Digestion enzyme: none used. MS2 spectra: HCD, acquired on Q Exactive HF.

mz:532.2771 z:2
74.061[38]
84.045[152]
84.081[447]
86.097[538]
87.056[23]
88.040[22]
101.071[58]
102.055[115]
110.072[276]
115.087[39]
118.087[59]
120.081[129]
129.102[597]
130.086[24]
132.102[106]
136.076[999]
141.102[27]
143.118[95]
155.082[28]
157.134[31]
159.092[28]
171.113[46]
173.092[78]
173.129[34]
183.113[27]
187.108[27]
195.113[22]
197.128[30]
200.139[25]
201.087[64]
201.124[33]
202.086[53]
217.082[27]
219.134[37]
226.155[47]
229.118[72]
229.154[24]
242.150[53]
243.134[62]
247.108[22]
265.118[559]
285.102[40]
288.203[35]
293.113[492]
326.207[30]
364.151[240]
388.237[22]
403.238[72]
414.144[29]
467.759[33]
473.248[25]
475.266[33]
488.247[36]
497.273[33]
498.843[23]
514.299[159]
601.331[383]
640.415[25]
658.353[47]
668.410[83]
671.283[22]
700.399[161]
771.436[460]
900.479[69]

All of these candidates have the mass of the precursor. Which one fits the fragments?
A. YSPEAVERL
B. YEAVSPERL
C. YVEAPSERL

Option B, YEAVSPERL. Matching the b and y ions to the spectrum gives 3 for A, 9 for B and 4 for C.

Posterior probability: 99%
Fragment matches:
immonium E-H2O: 84.045
immonium L/I: 86.097
immonium E: 102.055
y1+: 132.102
immonium Y: 136.076
internal-AV-CO: 143.118
internal-AV: 171.113
internal-EA-CO: 173.092
internal-VS: 187.108
internal-EA: 201.087
a2+: 265.118
y2+: 288.203
b2+: 293.113
b3+: 364.151
y4-NH3+: 497.273
y4+: 514.299
y5+: 601.331
y6+: 700.399
y7+: 771.436
y8+: 900.479